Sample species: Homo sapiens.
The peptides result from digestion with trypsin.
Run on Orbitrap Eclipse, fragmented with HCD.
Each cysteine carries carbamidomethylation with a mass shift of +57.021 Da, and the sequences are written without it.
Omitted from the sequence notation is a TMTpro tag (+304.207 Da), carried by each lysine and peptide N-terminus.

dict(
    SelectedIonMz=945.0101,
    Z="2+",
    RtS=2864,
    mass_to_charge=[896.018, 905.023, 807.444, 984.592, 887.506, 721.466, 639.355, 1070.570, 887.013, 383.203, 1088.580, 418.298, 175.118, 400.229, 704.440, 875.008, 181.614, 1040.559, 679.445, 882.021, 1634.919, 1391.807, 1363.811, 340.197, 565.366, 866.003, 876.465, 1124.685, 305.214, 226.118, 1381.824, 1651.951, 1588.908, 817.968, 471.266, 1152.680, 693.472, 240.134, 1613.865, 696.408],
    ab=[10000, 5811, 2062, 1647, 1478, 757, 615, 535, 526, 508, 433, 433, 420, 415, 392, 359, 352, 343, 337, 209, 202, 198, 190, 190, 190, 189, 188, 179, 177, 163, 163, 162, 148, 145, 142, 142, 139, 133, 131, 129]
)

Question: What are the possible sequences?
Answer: LFRPPS[Phospho]PAPAAPGAR [near certain]

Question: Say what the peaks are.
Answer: y1+ at 175.118 | int APG at 226.118 | int APA at 240.134 | whole tag at 305.214 | y4-NH3+ at 383.203 | y4+ at 400.229 | b1+ at 418.298 | y5+ at 471.266 | b2+ at 565.366 | y7+ at 639.355 | a3+ at 693.472 | b11-H3PO4++ at 696.408 | b3-NH3+ at 704.440 | b3+ at 721.466 | y9+ at 807.444 | y10-H3PO4+ at 876.465 | precursor-H3PO4++ at 896.018 | b6-H3PO4+ at 984.592 | y12-H3PO4+ at 1070.570 | b8-H3PO4+ at 1152.680 | b11-H3PO4+ at 1391.807

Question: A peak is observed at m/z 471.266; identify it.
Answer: The annotation at m/z 471.266 is y5+, which stands for the last 5 residues (APGAR), charge 1+.

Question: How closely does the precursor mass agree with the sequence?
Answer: Calculated m/z 945.0095 implies an error of +0.6 ppm.

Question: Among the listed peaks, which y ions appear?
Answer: y1, y4, y5, y7 and y9.